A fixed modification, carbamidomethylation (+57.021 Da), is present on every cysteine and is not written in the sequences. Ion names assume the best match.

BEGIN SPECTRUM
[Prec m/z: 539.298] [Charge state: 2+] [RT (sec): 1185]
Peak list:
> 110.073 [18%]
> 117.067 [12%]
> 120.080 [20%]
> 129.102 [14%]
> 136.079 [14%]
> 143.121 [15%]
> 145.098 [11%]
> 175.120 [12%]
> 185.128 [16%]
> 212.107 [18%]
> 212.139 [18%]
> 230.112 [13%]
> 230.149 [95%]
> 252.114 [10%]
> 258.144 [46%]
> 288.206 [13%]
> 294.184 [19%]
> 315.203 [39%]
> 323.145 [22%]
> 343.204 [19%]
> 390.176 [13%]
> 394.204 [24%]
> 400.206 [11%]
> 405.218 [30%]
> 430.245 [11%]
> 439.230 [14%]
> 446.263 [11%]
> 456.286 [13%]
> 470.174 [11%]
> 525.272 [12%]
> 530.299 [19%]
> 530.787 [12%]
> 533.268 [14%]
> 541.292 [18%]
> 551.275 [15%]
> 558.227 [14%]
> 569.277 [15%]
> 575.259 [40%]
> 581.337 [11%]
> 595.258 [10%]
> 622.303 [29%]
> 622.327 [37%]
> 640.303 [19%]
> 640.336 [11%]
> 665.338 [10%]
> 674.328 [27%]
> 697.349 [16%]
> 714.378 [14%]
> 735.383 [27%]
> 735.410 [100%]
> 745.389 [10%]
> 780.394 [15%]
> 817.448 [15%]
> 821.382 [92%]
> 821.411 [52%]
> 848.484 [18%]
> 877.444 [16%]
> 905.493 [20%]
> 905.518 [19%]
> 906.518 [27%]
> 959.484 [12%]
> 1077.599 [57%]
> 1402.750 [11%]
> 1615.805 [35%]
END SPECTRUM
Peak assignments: immonium F = 120.080; a2 = 145.098; b3-H2O = 212.107; b3 = 230.112; y2 = 294.184; a4 = 315.203; b4 = 343.204; y3-NH3 = 405.218; b5 = 456.286; p-H2O^2 = 530.299; p-NH3^2 = 530.787; y4-H2O = 533.268; y5 = 622.327; y6 = 735.410; y7 = 848.484; y8 = 905.518; p = 1077.599
Rank 1: ATGILAEQFK
Assignment confidence: almost certain
Lower-ranked matches: -
Modifications: none
Formula: C49H80N12O15
Monoisotopic mass: 1076.5866 Da
Bonds covered: 5 of 9
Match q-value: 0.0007
Source protein: carbonyl reductase (NADPH) (TcWFU_005733, A0ABR4QHF3)
Location: 204-213
Residues whose order the peaks leave open: A1-T2, A6-Q8, F9-K10

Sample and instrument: Sample species: Taenia hydatigena. Proteolysis was carried out with trypsin. Recorded on TripleTOF 5600.